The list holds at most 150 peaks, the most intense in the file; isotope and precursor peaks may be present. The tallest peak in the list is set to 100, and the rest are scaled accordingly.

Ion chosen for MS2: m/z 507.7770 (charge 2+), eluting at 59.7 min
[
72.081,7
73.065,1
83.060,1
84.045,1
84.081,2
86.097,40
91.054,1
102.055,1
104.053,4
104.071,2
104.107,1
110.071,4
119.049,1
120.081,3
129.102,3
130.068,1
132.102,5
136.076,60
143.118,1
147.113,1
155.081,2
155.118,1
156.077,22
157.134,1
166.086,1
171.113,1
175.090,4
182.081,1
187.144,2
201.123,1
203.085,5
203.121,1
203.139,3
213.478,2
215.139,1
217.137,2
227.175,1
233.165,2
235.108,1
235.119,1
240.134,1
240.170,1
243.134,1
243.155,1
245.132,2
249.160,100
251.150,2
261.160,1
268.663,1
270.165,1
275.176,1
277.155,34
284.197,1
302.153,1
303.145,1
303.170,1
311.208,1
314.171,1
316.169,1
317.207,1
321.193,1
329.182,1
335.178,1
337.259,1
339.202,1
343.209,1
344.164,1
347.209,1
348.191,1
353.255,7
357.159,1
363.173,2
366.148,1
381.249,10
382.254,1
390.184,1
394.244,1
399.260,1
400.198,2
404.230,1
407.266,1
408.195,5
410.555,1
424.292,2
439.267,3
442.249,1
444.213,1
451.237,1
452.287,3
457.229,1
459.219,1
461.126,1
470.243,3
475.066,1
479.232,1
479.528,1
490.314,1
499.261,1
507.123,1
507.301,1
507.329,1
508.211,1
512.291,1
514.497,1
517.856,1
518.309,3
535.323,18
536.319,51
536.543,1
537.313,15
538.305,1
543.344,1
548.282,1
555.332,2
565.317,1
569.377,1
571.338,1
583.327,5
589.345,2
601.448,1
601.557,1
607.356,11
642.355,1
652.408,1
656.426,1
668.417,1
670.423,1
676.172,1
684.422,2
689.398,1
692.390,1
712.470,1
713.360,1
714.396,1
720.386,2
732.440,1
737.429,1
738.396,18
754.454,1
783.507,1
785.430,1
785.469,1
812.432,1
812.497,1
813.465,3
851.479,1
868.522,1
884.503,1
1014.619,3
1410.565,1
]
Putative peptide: YIMAPGLLH (confidence 99%)
PTMs: none
Molecular formula: C48H75N11O11S
Explained intensity: 70%
Cleavages seen: 6 of 8
From protein: Ubiquitin-associated protein 2-like (UBAP2L, Q14157)
Location: 803-811
Organism: Homo sapiens
Fragment ions: immonium L/I 86.10, immonium M 104.05, immonium H 110.07, immonium Y 136.08, int(GL-CO) 143.12, int(PG) 155.08, y1 156.08, int(GL) 171.11, int(IM-CO) 217.14, int(LL) 227.18, int(IM) 245.13, a2 249.16, y2-H2O 251.15, y5++ 268.66, b2 277.16, int(GLL) 284.20, int(IMA) 316.17, int(APGL) 339.20, int(MAPG) 357.16, int(PGLL) 381.25, int(PGLL) iso1 382.25, b3-H2O 390.18, b3 408.20, y4 439.27, a4 451.24, b4 479.23, p-NH3++ 499.26, y5 536.32, y6 607.36, y7 738.40, y8 851.48
Probable second peptide in the scan: MAVEIAPHF (2+, m/z 507.76): y1 166.09, b2 203.09, b3 302.15, y2 303.15, y3 400.20, y6 713.36, y7 812.43

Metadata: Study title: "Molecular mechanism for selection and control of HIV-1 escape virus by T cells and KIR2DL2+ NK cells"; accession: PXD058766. Species in the dataset: Homo sapiens and Human immunodeficiency virus 1. Sample details: strain: CD4.221-C*12:02; material: B lymphoblastoid cells; treatment: HIV-1 NL4-3 PolV472A infection; genotype: virus Pol V472A mutant; time: 3 days post infection; extract: HLA class I peptides (W6/32 immunoprecipitation); fraction: odd fraction pool. No protease step here; the peptides were measured undigested. Which instrument? Q Exactive HF.